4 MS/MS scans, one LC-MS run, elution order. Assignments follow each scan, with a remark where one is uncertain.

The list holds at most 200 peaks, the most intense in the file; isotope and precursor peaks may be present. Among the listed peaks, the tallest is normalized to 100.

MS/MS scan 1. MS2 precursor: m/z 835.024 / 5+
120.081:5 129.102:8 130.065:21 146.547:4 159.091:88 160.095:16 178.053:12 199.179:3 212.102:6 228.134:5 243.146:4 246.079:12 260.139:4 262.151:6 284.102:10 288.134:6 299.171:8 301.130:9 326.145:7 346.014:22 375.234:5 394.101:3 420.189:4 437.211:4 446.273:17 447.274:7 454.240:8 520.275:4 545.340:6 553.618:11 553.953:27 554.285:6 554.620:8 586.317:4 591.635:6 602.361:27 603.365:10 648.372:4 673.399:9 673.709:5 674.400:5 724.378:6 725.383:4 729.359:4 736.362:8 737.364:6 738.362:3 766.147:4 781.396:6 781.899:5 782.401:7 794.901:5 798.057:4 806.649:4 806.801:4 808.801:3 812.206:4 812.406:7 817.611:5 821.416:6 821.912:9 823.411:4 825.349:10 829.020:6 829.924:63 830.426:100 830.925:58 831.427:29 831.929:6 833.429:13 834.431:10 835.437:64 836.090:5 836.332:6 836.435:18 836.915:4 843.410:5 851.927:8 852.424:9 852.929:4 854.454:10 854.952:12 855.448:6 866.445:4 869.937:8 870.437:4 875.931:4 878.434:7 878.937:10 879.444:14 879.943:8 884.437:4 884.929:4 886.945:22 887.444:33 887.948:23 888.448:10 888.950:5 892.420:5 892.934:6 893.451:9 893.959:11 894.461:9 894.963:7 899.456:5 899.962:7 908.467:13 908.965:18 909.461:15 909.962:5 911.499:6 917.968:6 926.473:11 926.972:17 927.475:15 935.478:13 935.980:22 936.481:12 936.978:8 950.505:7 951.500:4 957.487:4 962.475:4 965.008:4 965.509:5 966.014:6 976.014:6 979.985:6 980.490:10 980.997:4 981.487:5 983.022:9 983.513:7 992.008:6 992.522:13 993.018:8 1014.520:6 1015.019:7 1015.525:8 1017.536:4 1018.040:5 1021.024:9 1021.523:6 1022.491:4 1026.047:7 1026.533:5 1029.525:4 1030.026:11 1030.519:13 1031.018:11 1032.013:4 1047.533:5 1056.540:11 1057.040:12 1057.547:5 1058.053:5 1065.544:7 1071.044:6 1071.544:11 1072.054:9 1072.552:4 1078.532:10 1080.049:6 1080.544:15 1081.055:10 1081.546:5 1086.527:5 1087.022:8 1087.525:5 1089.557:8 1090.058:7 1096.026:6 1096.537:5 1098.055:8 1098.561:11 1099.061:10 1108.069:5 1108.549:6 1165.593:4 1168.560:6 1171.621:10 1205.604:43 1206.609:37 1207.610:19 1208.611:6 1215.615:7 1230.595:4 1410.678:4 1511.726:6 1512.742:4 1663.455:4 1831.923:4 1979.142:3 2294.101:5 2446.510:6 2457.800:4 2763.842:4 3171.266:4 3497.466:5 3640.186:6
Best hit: LNALK(hex)PDNRIESEGGLIETWNPNNKPFQC(cam)AGVALSR
Match confidence: 55%
Fragment assignments:
Imm-F 120.08
Imm-W 159.09
Imm-W M+1 160.10
b2 228.13
y2 262.15
b3 299.17
internal NPN 326.15
y3 375.23
y4 446.27
y4 M+1 447.27
internal PNNK 454.24
y5 545.34
y15^3+ 553.62
y16^3+ 591.64
y6 602.36
y6 M+1 603.37
y7 673.40
y7 M+1 674.40
y13^2+ 724.38
y14^2+ 781.40
y14^2+ M+1 781.90
y14^2+ M+2 782.40
y35^5+ 812.41
y15-NH3^2+ 821.42
b13^2+ 821.91
y15^2+ 829.92
y15^2+ M+1 830.43
y15^2+ M+2 830.93
y15^2+ M+3 831.43
b15-H2O^2+ 869.94
b15-H2O^2+ M+1 870.44
y16-NH3^2+ 878.43
b15^2+ 878.94
b15^2+ M+1 879.44
b15^2+ M+2 879.94
y16^2+ 886.95
y16^2+ M+1 887.44
y16^2+ M+2 887.95
y16^2+ M+3 888.45
b16-H2O^2+ 926.47
b16-NH3^2+ 926.97
b16-NH3^2+ M+1 927.48
b16^2+ 935.48
b16^2+ M+1 935.98
b16^2+ M+2 936.48
b16^2+ M+3 936.98
y17^2+ 979.99
y17^2+ M+1 980.49
y17^2+ M+2 981.00
b17-H2O^2+ 983.02
b18-H2O^2+ 1047.53
b18^2+ 1056.54
b18^2+ M+1 1057.04
b18^2+ M+2 1057.55
b18^2+ M+3 1058.05
b19-H2O^2+ 1098.06
b19-H2O^2+ M+1 1098.56
b19-H2O^2+ M+2 1099.06
y10 1108.55
y11 1205.60
y11 M+1 1206.61
y11 M+2 1207.61
y11 M+3 1208.61
b24-H2O^2+ 1410.68

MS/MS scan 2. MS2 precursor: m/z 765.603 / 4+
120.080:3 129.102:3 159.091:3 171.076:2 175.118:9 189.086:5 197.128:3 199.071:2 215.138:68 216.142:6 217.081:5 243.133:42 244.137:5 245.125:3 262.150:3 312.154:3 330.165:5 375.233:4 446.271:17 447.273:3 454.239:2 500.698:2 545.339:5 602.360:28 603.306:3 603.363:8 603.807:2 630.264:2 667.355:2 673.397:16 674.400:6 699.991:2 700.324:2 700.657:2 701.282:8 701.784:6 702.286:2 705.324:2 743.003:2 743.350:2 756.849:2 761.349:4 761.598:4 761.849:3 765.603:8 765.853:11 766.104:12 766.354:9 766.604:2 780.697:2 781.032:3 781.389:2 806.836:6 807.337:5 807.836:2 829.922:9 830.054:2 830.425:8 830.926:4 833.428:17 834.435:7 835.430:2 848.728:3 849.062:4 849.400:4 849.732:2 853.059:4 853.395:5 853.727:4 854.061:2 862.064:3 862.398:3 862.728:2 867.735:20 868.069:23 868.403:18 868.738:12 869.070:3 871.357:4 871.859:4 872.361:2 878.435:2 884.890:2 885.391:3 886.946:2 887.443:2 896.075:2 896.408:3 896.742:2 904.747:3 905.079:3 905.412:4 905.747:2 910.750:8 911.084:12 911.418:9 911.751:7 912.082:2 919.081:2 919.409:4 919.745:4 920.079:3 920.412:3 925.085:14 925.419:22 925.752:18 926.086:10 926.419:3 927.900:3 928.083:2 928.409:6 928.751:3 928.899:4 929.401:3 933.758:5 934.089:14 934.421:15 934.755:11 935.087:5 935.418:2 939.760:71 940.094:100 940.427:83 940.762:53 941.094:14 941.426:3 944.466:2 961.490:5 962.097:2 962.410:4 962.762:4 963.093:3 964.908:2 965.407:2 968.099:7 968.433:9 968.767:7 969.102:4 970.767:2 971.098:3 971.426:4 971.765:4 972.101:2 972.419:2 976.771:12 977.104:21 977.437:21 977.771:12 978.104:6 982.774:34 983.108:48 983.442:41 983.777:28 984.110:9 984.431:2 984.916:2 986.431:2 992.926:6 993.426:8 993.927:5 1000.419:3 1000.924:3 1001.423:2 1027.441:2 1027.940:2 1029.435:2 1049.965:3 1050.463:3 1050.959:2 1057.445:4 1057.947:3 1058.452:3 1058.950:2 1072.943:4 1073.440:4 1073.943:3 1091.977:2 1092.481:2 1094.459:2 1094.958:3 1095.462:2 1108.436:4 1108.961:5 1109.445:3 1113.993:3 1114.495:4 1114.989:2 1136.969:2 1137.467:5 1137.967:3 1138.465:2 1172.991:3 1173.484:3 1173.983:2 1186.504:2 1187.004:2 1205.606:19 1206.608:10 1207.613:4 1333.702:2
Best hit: IESEGGFIETWNPNNKPFQC(cam)AGVALSR with a calcium ion in place of two protons (+37.947 Da) (unlocalised)
Match confidence: 90%
Fragment assignments:
Imm-F 120.08
Imm-W 159.09
y1 175.12
internal ES-CO 189.09
internal ES-H2O 199.07
a2 215.14
a2 M+1 216.14
internal ES 217.08
b2 243.13
b2 M+1 244.14
y2-NH3 245.13
y2 262.15
b3-H2O 312.15
b3 330.17
y3 375.23
y4 446.27
y4 M+1 447.27
internal PNNK 454.24
y5 545.34
y6 602.36
y11^2+ 603.31
y6 M+1 603.36
y11^2+ M+1 603.81
y12^2+ 667.36
y7 673.40
y7 M+1 674.40
y19^3+ 743.00
precursor-NH3^4+ 761.35
precursor-NH3^4+ M+1 761.60
precursor-NH3^4+ M+2 761.85
precursor^4+ 765.60
precursor^4+ M+1 765.85
precursor^4+ M+2 766.10
precursor^4+ M+3 766.35
y20^3+ 780.70
y20^3+ M+1 781.03
y15^2+ 829.92
y15^2+ M+1 830.43
y15^2+ M+2 830.93
y8 833.43
y8 M+1 834.44
y22^3+ 848.73
y22^3+ M+1 849.06
y22^3+ M+2 849.40
y22^3+ M+3 849.73
y23^3+ 867.74
y23^3+ M+1 868.07
y23^3+ M+2 868.40
y23^3+ M+3 868.74
y16-NH3^2+ 878.44
y16^2+ 886.95
y16^2+ M+1 887.44
y24^3+ 910.75
y24^3+ M+1 911.08
y24^3+ M+2 911.42
y24^3+ M+3 911.75
b16^2+ 927.90
b16^2+ M+1 928.41
y25^3+ 939.76
y25^3+ M+1 940.09
y25^3+ M+2 940.43
y25^3+ M+3 940.76
y9-NH3 944.47
y9 961.49
y26^3+ 982.77
y26^3+ M+1 983.11
y26^3+ M+2 983.44
y26^3+ M+3 983.78
b18^2+ 1049.97
b18^2+ M+1 1050.46
b18^2+ M+2 1050.96
b19^2+ 1113.99
b19^2+ M+1 1114.50
b19^2+ M+2 1114.99
y11 1205.61
y11 M+1 1206.61
y11 M+2 1207.61
y12 1333.70

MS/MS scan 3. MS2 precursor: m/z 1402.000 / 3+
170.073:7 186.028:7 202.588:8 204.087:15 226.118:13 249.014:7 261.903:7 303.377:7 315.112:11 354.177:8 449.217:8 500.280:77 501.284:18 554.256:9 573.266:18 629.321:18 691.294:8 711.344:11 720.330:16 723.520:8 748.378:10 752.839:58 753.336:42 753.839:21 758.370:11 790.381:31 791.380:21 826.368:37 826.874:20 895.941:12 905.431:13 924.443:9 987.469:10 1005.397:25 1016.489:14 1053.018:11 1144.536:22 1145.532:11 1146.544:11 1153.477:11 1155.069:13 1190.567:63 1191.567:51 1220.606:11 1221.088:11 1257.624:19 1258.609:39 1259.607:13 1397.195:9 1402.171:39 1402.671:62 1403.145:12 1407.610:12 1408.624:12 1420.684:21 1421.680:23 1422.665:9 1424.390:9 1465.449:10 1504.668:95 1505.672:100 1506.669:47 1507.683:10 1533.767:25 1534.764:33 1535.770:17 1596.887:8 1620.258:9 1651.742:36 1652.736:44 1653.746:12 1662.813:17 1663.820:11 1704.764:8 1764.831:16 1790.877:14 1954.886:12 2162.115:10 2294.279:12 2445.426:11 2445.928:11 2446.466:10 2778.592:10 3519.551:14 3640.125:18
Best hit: RPSYTN(deam)APQEIYIQQGSGIFGMIFPGC(cam)PSTFEEPQQK
Match confidence: 55%
Alternative assignments: RPSYTNAPQ(deam)EIYIQQGSGIFGMIFPGC(cam)PSTFEEPQQK 35%
Too few site-determining ions to place the modification firmly.
Source protein: Glycinin G3 (GY3, P11828) | Location: 81-117 | Taxon: Glycine max
Fragment assignments (first sequence):
internal PQ 226.12
internal PGC(cam) 315.11
internal PQQ 354.18
y4 500.28
y4 M+1 501.28
b10^2+ 573.27
y5 629.32
internal PSTFEE 691.29
b12^2+ 711.34
b6 720.33
y13^2+ 752.84
y13^2+ M+1 753.34
y13^2+ M+2 753.84
y6 758.37
y14^2+ 826.37
y14^2+ M+1 826.87
b15^2+ 895.94
y7 905.43
b16^2+ 924.44
b18-H2O^2+ 987.47
b9 1016.49
b19^2+ 1053.02
b21-NH3^2+ 1146.54
b21^2+ 1155.07
y10 1190.57
y10 M+1 1191.57
b22^2+ 1220.61
b11 1258.61
b11 M+1 1259.61
y12 1407.61
y12 M+1 1408.62
b12 1421.68
y13 1504.67
y13 M+1 1505.67
y13 M+2 1506.67
y13 M+3 1507.68
b13 1534.76
b13 M+1 1535.77
y14 1651.74
y14 M+1 1652.74
y14 M+2 1653.75
b14 1662.81
b14 M+1 1663.82
y15 1764.83
b15 1790.88

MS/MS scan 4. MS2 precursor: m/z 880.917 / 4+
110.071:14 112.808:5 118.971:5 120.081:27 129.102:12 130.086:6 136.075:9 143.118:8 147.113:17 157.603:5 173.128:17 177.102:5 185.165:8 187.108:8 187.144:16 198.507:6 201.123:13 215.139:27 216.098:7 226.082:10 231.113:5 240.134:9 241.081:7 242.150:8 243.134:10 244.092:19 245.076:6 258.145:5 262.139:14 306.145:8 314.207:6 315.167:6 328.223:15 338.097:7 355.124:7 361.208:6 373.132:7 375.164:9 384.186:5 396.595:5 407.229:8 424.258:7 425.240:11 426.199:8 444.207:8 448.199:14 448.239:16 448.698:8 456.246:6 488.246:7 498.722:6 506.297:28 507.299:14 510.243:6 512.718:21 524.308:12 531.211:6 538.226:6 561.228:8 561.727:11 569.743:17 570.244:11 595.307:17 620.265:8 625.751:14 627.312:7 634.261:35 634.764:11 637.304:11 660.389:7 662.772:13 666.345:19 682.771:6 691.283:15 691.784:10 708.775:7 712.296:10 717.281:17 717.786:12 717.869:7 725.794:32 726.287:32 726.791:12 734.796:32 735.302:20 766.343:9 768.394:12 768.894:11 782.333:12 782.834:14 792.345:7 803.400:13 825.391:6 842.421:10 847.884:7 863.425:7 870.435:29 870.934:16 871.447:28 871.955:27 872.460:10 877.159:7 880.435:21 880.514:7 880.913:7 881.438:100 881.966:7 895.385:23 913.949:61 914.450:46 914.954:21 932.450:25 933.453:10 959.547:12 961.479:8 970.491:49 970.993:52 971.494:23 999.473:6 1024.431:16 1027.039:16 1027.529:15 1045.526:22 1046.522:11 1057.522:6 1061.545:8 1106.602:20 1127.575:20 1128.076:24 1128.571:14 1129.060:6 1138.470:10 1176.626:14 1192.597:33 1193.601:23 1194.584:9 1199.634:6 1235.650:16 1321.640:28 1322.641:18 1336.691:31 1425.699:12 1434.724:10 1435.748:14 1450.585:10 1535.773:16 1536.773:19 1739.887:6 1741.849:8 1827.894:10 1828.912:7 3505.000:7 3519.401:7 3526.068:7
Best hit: GK(cm)HQQEEENEGGSILSGFTLEFLEHAFSVDK
Match confidence: 70%
Fragment assignments:
Imm-H 110.07
Imm-F 120.08
y1-H2O 129.10
y1-NH3 130.09
y1 147.11
internal SI-CO 173.13
internal SV 187.11
internal TL-CO 187.14
internal SI 201.12
internal TL 215.14
internal EN-CO 216.10
internal EN-H2O 226.08
internal GSI-H2O 240.13
internal LE 243.13
internal EN 244.09
internal GSI 258.15
y2 262.14
internal GFT 306.15
internal SIL 314.21
internal GGSI 315.17
internal EEN-H2O 355.12
y3 361.21
internal EEN 373.13
b6-NH3^2+ 375.16
b7^2+ 448.20
y4 448.24
b7^2+ M+1 448.70
b8^2+ 512.72
b9-NH3^2+ 561.23
b9^2+ 569.74
b9^2+ M+1 570.24
y5 595.31
b10-NH3^2+ 625.75
b10^2+ 634.26
b10^2+ M+1 634.76
b5 637.30
b11^2+ 662.77
y6 666.35
b12-NH3^2+ 682.77
b12^2+ 691.28
b12^2+ M+1 691.78
y12^2+ 717.87
b13-H2O^2+ 725.79
b13-NH3^2+ 726.29
b13-NH3^2+ M+1 726.79
b13^2+ 734.80
b13^2+ M+1 735.30
b6 766.34
y13^2+ 768.39
y13^2+ M+1 768.89
b14-H2O^2+ 782.33
b14-NH3^2+ 782.83
y7 803.40
b15^2+ 847.88
y15^2+ 870.44
y15^2+ M+1 870.93
precursor^4+ 880.91
b7 895.39
y16^2+ 913.95
y16^2+ M+1 914.45
y16^2+ M+2 914.95
y8 932.45
y8 M+1 933.45
y17-H2O^2+ 961.48
y17^2+ 970.49
y17^2+ M+1 970.99
y17^2+ M+2 971.49
b8 1024.43
y18^2+ 1027.04
y9 1045.53
y9 M+1 1046.52
y19-H2O^2+ 1061.55
y21^2+ 1127.58
y21^2+ M+1 1128.08
y21^2+ M+2 1128.57
b9 1138.47
y10 1192.60
y10 M+1 1193.60
y11 1321.64
y11 M+1 1322.64
y12 1434.72
b13-H2O 1450.59
y13 1535.77
y13 M+1 1536.77

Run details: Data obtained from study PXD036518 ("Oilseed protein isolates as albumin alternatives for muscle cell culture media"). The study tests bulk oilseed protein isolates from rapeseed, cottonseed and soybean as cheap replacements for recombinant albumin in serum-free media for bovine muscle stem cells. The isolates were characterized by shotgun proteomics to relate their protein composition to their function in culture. Experimental condition: organism: Glycine max; material: soybean protein isolate; extract: alkaline extraction, acid precipitation, soluble at pH 7.2, ultrafiltration 3 kDa. Digested with trypsin. Instrument: Orbitrap Exploris 480 (fragmentation by HCD).